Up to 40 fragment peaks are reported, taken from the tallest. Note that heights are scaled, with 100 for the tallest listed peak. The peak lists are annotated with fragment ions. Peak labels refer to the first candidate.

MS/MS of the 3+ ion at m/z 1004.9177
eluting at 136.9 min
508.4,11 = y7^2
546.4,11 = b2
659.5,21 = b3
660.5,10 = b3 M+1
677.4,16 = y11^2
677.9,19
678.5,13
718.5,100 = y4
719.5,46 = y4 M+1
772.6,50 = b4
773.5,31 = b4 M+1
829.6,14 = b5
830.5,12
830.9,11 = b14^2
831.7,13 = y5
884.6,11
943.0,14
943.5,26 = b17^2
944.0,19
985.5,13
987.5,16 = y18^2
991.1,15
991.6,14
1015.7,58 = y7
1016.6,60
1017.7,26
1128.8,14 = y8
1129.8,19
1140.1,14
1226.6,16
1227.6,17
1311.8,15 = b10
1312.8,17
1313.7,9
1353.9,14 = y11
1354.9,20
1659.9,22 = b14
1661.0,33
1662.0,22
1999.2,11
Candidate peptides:
- [+304.2071]-QILLGPNTGLSGGM[+15.9949]PGALPSLPGK[+304.2071]I (confidence 90%)
Calculated mass: 3011.7339 Da
Mass error: -0.9 ppm
Matched intensity: 56%
Bonds covered: 11 of 24
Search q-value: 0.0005
From protein: Mitochondrial import receptor subunit TOM22 homolog (TOMM22, Q9NS69)
Observed mass: 3011.731 Da
Order not shown by the fragments: Q1-I2, P6-N7, T8-L10, S11-M14, P15-A17, P19-S20, P22-I25

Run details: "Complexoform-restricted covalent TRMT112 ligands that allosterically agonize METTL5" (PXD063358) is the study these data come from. Taxonomy: Homo sapiens. Sample details: strain: Ramos; material: cells; extract: streptavidin enrichment of probe-labelled proteins (protein-directed ABPP); method: TMT multiplex, MS3, Orbitrap; multiplexed conditions: DMSO or competitors FWG-1A, FWG-1B, FWG-2A, FWG-2B (50 µM, 3 h) followed by alkyne probes FWG-3A, FWG-3B, FWG-4A, FWG-4B (10 µM, 1 h); fraction: 01. Digestion protease: trypsin. The spectra were recorded with CID fragmentation. Fragment tolerance: 0.5 m/z.